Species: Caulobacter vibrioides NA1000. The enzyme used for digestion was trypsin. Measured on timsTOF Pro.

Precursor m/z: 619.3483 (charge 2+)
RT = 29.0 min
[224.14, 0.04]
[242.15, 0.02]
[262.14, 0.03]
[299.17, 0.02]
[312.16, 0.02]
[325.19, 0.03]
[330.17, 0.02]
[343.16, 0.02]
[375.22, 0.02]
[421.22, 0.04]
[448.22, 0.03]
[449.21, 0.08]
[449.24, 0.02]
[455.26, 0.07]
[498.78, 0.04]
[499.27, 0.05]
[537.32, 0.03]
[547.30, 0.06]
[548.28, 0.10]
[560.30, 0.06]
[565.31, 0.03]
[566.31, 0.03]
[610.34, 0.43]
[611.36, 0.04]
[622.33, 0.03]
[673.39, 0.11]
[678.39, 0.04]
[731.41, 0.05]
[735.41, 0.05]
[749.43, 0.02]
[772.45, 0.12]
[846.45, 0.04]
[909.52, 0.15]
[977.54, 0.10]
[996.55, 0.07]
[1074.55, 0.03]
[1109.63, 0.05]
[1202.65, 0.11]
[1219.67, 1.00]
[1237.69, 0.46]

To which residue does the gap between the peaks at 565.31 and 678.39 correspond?
The peaks are 113.08 apart, matching leucine or isoleucine (L/I) with residue mass 113.08.

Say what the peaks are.
262.14 → y2
375.22 → y3
560.30 → y5
673.39 → y6
772.45 → y7
909.52 → y8
455.26 → y8++
996.55 → y9
498.78 → y9++
1109.63 → y10
242.15 → b2
565.31 → b5
678.39 → b6
749.43 → b7
224.14 → b2-H2O
312.16 → b3-NH3
448.22 → b4-H2O
449.21 → b4-NH3
547.30 → b5-H2O
548.28 → b5-NH3
731.41 → b7-H2O
846.45 → b8-NH3
1074.55 → b10-NH3
537.32 → a5
610.34 → precursor-H2O++
1237.69 → precursor
299.17 → LAN internal
343.16 → NLD internal

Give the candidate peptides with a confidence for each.
QLSHVLANLDK
Reliability: 99%
Also possible: none found

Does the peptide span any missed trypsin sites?
None.

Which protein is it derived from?
Circularly permuted ATP-grasp type 2 protein (CCNA_01674, A0A0H3C758), residues 372 to 382.